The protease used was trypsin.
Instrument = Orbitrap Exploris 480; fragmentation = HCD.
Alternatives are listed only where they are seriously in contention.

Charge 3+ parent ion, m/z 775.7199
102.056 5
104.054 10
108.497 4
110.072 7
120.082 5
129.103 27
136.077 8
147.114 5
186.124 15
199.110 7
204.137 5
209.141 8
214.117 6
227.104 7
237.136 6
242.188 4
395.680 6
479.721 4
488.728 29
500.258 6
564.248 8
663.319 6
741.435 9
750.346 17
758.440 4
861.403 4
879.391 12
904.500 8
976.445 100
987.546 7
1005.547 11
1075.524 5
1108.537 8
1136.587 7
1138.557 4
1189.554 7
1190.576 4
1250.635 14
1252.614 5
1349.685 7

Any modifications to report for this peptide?
No.

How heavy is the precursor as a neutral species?
With 1.00728 as the proton mass, (m/z − 1.00728) × 3 = 2324.138 Da.

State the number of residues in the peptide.
20 amino acid residues.

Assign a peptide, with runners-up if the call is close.
KIPTAMVYTMNVPESVMEER
Confidence: high, 99%

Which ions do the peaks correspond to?
* 102.06 = Imm-E
* 104.05 = Imm-M
* 136.08 = Imm-Y
* 186.12 = int(NV-CO)
* 199.11 = int(PT)
* 214.12 = int(NV)
* 227.10 = int(PE)
* 242.19 = b2
* 479.72 = y8-H2O^2
* 488.73 = y8^2
* 500.26 = int(PTAMV)
* 564.25 = y4
* 663.32 = y5
* 741.44 = b7
* 750.35 = y6
* 879.39 = y7
* 904.50 = b8
* 976.45 = y8
* 987.55 = b9-H2O
* 1005.55 = b9
* 1075.52 = y9
* 1136.59 = b10
* 1189.55 = y10
* 1250.64 = b11
* 1349.69 = b12

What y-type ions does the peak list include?
y4, y5, y6, y7, y8, y9 and y10.

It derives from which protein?
Flavodoxin (C3Y92_03460, A0A4P6HYE4, Solidesulfovibrio carbinolicus), residues 123 to 142.